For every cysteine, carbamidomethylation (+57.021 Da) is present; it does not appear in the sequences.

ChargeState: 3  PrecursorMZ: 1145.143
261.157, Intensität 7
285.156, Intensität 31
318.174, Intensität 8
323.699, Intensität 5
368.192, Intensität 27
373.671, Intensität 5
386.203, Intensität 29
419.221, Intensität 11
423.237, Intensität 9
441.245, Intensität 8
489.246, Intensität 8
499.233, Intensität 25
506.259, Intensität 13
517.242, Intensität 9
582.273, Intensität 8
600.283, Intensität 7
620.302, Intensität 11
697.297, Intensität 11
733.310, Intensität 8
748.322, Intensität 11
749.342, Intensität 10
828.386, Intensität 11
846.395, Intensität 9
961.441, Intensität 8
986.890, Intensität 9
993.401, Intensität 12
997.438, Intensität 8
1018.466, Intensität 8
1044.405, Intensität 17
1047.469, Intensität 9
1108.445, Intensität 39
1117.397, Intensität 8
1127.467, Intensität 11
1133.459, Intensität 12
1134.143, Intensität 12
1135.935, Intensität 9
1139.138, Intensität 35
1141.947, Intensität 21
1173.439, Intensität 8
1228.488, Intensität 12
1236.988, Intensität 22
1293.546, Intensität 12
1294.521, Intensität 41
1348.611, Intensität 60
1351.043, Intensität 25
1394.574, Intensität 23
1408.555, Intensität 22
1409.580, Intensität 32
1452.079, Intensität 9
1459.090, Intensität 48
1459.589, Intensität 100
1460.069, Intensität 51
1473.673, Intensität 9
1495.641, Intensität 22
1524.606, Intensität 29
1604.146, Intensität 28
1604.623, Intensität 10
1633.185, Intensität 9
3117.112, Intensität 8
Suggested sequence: [+42.0106]-KGGTMTDLDEQEDESMETTGKDEDENSTGNK
How sure: high
Elemental formula: C133H213N37O65S2 | Observed mass: 3432.407 Da
Identified fragments: 261.157 -> y2 | 285.156 -> b3 | 318.174 -> y3 | 368.192 -> b4-H2O | 386.203 -> b4 | 419.221 -> y4 | 489.246 -> a5 | 499.233 -> b5-H2O | 506.259 -> y5 | 517.242 -> b5 | 600.283 -> b6-H2O | 620.302 -> y6 | 733.310 -> b7 | 748.322 -> y14++ | 749.342 -> y7 | 828.386 -> b8-H2O | 846.395 -> b8 | 961.441 -> b9 | 993.401 -> y9 | 1108.445 -> y10 | 1139.138 -> prec-H2O+++ | 1228.488 -> y22-NH3++ | 1236.988 -> y22++ | 1293.546 -> y12 | 1294.521 -> y23++ | 1351.043 -> y24++ | 1408.555 -> y25++ | 1459.090 -> y26++ | 1459.589 -> y26++ isotope | 1495.641 -> y14 | 1524.606 -> y27++

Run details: This one is from Homo sapiens. Experimental condition: material: peripheral blood mononuclear cell nuclear extract; treatment: none (nuclear proteome); extract: nuclear extract, FASP digest; method: label-free, SAX fractionation; fraction: SAX pH 3. Spectra were acquired by HCD fragmentation.